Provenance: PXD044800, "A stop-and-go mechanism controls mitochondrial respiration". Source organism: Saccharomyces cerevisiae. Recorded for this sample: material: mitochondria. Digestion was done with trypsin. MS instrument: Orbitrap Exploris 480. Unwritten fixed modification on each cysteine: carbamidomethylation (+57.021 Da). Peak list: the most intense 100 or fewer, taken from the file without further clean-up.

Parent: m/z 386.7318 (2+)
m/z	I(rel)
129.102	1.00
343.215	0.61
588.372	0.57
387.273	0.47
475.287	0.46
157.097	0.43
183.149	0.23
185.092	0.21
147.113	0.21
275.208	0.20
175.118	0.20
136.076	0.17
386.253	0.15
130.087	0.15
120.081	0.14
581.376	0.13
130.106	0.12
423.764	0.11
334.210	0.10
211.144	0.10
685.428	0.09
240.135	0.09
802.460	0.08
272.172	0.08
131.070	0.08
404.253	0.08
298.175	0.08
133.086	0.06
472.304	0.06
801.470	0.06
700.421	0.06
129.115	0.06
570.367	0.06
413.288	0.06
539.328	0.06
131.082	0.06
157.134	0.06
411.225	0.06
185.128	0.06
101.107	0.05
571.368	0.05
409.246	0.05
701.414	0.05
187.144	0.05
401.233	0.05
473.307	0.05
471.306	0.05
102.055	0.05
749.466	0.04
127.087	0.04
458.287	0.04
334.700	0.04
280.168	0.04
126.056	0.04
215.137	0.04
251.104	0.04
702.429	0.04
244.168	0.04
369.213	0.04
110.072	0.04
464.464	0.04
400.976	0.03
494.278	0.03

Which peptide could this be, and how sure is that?
SPLAEKK, probability 99%

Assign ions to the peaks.
129.102 (y(1)-H2O), 343.215 (y(6)++), 588.372 (y(5)), 475.287 (y(4)), 157.097 (a(2)), 183.149 (internal-PL-CO), 185.092 (b(2)), 147.113 (y(1)), 275.208 (y(2)), 130.087 (y(1)-NH3), 130.106 (y(1)-H2O isotope), 334.210 (y(6)-H2O++), 211.144 (internal-PL), 685.428 (y(6)), 404.253 (y(3)), 298.175 (b(3)), 570.367 (y(5)-H2O), 157.134 (internal-LA-CO), 411.225 (internal-PLAE), 185.128 (internal-LA), 101.107 (immonium K), 102.055 (immonium E), 334.700 (y(6)-NH3++), 280.168 (b(3)-H2O), 369.213 (b(4))

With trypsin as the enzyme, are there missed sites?
missed=1; after K6.